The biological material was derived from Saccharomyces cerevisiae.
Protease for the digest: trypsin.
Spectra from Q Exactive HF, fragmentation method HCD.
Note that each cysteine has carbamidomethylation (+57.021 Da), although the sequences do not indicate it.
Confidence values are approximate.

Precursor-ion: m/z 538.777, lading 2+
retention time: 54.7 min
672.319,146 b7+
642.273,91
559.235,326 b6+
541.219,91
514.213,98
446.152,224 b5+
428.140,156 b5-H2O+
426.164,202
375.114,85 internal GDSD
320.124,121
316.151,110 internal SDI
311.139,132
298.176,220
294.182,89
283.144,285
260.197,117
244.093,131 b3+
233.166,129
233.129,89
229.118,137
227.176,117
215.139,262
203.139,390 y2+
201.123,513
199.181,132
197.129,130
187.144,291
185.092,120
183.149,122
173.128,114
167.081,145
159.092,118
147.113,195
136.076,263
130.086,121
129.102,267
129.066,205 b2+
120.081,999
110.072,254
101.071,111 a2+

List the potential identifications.
AGDSDILTTLA
Confidence: 99%